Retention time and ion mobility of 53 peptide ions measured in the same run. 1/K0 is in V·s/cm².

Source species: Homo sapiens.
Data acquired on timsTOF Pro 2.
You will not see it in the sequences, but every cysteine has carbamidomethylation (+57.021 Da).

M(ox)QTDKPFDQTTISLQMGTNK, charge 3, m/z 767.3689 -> 1/K0 1.029, RT 62.6 min
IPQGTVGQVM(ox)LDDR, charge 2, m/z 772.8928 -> 1/K0 1.032, RT 55.0 min
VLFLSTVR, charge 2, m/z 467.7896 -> 1/K0 0.858, RT 66.4 min
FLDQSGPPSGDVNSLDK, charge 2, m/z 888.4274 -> 1/K0 1.107, RT 59.7 min
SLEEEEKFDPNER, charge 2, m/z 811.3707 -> 1/K0 1.070, RT 43.8 min
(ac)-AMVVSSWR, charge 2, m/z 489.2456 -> 1/K0 0.838, RT 76.7 min
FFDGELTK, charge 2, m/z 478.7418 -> 1/K0 0.832, RT 55.5 min
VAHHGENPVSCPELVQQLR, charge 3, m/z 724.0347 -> 1/K0 0.930, RT 52.8 min
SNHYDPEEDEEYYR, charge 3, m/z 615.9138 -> 1/K0 0.870, RT 42.5 min
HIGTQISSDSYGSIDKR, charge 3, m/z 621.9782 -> 1/K0 0.945, RT 41.0 min
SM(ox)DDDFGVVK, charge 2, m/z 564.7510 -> 1/K0 0.906, RT 47.3 min
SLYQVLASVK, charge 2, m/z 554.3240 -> 1/K0 0.911, RT 73.5 min
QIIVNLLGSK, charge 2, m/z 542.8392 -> 1/K0 0.903, RT 71.2 min
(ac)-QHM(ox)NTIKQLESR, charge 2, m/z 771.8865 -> 1/K0 1.056, RT 76.9 min
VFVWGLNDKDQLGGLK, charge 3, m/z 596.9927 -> 1/K0 0.846, RT 76.4 min
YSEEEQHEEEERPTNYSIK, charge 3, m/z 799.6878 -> 1/K0 0.993, RT 36.9 min
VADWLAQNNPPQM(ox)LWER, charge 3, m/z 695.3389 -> 1/K0 0.878, RT 78.9 min
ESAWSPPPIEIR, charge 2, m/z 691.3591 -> 1/K0 0.973, RT 72.6 min
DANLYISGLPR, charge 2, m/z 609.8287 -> 1/K0 0.972, RT 69.2 min
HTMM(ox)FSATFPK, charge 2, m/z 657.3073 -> 1/K0 0.992, RT 54.0 min
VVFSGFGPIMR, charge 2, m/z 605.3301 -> 1/K0 0.923, RT 78.9 min
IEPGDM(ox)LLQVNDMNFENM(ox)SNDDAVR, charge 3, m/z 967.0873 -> 1/K0 1.027, RT 81.7 min
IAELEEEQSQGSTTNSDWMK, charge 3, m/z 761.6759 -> 1/K0 0.954, RT 60.9 min
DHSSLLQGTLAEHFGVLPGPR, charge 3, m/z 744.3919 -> 1/K0 1.050, RT 80.2 min
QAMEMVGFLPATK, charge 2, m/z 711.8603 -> 1/K0 1.022, RT 75.8 min
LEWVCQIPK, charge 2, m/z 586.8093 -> 1/K0 0.925, RT 60.2 min
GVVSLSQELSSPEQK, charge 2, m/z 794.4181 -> 1/K0 1.099, RT 60.5 min
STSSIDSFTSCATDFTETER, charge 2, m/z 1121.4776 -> 1/K0 1.217, RT 72.8 min
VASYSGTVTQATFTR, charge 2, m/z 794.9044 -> 1/K0 1.061, RT 54.4 min
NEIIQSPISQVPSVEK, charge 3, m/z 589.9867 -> 1/K0 0.861, RT 69.4 min
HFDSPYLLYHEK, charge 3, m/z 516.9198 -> 1/K0 0.854, RT 54.3 min
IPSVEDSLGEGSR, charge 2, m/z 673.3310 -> 1/K0 0.980, RT 55.0 min
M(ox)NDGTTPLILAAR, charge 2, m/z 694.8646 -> 1/K0 1.005, RT 61.8 min
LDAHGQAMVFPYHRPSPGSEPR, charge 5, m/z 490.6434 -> 1/K0 0.865, RT 48.9 min
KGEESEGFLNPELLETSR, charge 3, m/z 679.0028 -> 1/K0 0.878, RT 71.9 min
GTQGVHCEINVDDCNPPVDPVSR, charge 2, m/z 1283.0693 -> 1/K0 1.294, RT 57.9 min
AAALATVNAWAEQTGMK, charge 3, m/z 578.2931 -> 1/K0 0.863, RT 74.4 min
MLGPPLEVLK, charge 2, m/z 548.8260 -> 1/K0 0.932, RT 75.8 min
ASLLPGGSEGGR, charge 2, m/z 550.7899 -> 1/K0 0.893, RT 44.0 min
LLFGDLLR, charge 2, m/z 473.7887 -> 1/K0 0.874, RT 86.1 min
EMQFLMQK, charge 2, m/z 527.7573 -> 1/K0 0.889, RT 58.9 min
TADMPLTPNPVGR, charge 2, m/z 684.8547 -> 1/K0 0.997, RT 58.0 min
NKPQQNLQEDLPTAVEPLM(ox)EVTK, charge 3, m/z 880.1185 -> 1/K0 0.995, RT 72.6 min
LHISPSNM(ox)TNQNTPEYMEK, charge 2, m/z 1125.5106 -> 1/K0 1.233, RT 47.2 min
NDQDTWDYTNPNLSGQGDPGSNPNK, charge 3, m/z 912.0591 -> 1/K0 1.016, RT 60.4 min
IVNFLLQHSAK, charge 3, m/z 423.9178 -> 1/K0 0.773, RT 57.5 min
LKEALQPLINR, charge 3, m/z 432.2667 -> 1/K0 0.838, RT 52.8 min
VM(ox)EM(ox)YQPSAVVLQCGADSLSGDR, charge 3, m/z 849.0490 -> 1/K0 1.112, RT 71.6 min
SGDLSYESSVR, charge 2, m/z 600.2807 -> 1/K0 0.918, RT 40.1 min
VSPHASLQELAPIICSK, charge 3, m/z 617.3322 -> 1/K0 0.864, RT 70.2 min
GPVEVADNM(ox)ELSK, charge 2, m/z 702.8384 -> 1/K0 0.996, RT 44.9 min
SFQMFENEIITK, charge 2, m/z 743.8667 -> 1/K0 1.029, RT 76.4 min
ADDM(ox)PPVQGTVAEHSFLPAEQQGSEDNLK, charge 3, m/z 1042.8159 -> 1/K0 1.090, RT 66.0 min